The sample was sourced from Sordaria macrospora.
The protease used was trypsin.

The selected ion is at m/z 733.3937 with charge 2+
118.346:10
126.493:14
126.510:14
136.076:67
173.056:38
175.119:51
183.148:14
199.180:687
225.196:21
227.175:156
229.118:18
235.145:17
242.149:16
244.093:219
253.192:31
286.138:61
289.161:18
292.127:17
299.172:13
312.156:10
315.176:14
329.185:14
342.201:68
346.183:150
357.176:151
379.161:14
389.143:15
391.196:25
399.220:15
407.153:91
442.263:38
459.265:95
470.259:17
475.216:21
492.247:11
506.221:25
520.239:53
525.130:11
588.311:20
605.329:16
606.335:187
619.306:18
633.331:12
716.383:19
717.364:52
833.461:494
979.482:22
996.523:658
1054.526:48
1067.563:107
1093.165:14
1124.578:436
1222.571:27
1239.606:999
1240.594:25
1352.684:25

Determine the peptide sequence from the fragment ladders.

The neutral mass calculated from the precursor m/z 733.3937 and charge 2+ is 1464.773 Da.

y fragments, read from the C-terminus, starting with one water and one proton (19.018):
y1 175.119: +156.101 = R
y2 289.161: +114.042 = N
y3 346.183: +57.022 = G
y4 459.265: +113.082 = L/I
y5 606.335: +147.070 = F
y7 833.461: +227.126 = a gap that may be A + R, or L/I + N, or Q + V (this step gives no order)
y8 996.523: +163.062 = Y
y9 1067.563: +71.040 = A
y10 1124.578: +57.015 = G
y11 1239.606: +115.028 = D
y12 1352.684: +113.078 = L/I
From the last y ion to the intact peptide (MH+): 113.10 = L/I

b series, reading in from the N-terminus, initial value a proton (1.007):
b2 227.175: +226.168 = a mass that would fit L/I + L/I
b3 342.201: +115.026 = D
b4 399.220: +57.019 = G
b5 470.259: +71.039 = A
b6 633.331: +163.072 = Y

Sequence with mass gaps: LLDGAY<227.126>FLGNR. I and L are not distinguished.

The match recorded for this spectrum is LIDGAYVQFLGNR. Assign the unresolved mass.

Gap 227.126 -> VQ (227.127)
Calculated mass 1464.773 Da; observed 1464.773 Da.

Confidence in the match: 99%
Annotation:
1239.606,y(11)
199.180,a(2)
996.523,y(8)
833.461,y(7)
1124.578,y(10)
244.093,int DGA
606.335,y(5)
227.175,b(2)
357.176,int IDGA
346.183,y(3)
1067.563,y(9)
459.265,y(4)
407.153,int DGAY
342.201,b(3)
136.076,imm(Y)
286.138,int IDG
717.364,y(6)-NH3
175.119,y(1)
442.263,a(5)
173.056,int DG
1222.571,y(11)-NH3
391.196,int YVQ
1352.684,y(12)
229.118,int ID
289.161,y(2)
292.127,int GAY
470.259,b(5)
605.329,a(6)
399.220,b(4)
633.331,b(6)